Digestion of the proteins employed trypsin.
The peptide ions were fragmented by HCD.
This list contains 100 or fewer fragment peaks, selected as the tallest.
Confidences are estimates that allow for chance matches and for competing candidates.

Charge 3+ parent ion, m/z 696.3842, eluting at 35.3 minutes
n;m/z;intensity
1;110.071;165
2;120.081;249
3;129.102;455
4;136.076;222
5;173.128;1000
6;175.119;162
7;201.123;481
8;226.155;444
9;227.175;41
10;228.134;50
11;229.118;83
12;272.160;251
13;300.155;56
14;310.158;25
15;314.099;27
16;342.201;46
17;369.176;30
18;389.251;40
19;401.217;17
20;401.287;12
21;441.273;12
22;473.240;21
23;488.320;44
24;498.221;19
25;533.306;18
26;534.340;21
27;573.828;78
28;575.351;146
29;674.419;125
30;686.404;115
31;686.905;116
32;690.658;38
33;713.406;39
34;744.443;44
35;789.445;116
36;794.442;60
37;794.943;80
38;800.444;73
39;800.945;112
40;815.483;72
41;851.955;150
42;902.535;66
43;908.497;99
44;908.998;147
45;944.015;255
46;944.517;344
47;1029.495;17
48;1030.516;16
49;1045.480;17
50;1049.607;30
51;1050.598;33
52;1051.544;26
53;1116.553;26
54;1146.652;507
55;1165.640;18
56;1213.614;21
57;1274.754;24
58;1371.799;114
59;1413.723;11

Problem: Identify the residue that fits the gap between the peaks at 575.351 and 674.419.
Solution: The step is 99.068; valine (V) has residue mass 99.068 and matches it.

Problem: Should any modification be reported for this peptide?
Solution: Modifications to report: none.

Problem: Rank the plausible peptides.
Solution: SIALDSEPKPFIDVSVITR
Confidence: near certain
Not ruled out: none

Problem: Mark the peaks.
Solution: 173.128 is a2, 1146.652 is y10, 201.123 is b2, 226.155 is int. PK, 944.517 is y17++ iso1, 944.015 is y17++, 272.160 is b3, 120.081 is imm. F, 175.119 is y1, 851.955 is y15++, 908.998 is y16++ iso1, 575.351 is y5, 674.419 is y6, 789.445 is y7, 686.905 is y12++ iso1, 686.404 is y12++, 1371.799 is y12, 908.497 is y16++, 229.118 is int. LD, 794.943 is y14++ iso1, 573.828 is y10++, 902.535 is y8, 794.442 is y14++, 300.155 is int. ALD, 488.320 is y4, 389.251 is y3, 1049.607 is y9, 1274.754 is y11, 473.240 is int. PFID, 1413.723 is b13

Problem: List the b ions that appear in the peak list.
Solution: b2, b3 and b13.

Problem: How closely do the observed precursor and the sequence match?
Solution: Compared with the calculated m/z (696.3843), the error amounts to -0.1 ppm.

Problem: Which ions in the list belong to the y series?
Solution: y1, y3, y4, y5, y6, y7, y8, y9, y10, y11, y12, y14, y15, y16 and y17.